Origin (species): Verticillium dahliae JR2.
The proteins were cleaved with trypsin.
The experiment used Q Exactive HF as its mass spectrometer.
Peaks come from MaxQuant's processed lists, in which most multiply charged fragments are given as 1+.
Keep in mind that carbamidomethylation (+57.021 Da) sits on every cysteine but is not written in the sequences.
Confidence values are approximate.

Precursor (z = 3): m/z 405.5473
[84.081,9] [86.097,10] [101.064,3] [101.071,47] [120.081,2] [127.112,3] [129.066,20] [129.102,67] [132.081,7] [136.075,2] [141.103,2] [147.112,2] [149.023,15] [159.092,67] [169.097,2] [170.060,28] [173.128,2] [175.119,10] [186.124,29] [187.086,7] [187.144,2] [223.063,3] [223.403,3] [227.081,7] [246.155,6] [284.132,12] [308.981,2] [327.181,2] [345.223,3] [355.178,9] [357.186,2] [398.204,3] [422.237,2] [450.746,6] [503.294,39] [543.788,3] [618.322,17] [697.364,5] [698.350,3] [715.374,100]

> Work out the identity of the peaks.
{"y(1) +R": 175.12, "y(2) +A": 246.16, "y(3) +V": 345.22, "y(5) +GT": 503.29, "y(6) +N[+0.9840]": 618.32, "y(7) +P": 715.37, "y(8)++ +K": 422.24, "y(9)++ +G": 450.75, "y(10)++ +W": 543.79, "b(2) +GA": 129.07, "y(7)-H2O": 697.36, "y(7)-NH3": 698.35, "a(2)": 101.07, "internal-GK": 186.12, "internal-GKPN[+0.9840]": 398.20, "imm(K-NH3)": 84.08, "imm(W)": 159.09}

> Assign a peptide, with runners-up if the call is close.
1. GAWGKPN[+0.9840]GTVAR, probability 99%

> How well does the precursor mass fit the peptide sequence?
Against the calculated m/z of 405.5474, the error is -0.2 ppm.

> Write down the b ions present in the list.
b2.

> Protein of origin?
Uncharacterized protein (BJF96_g7221, A0A2J8BXG0), residues 117 to 128.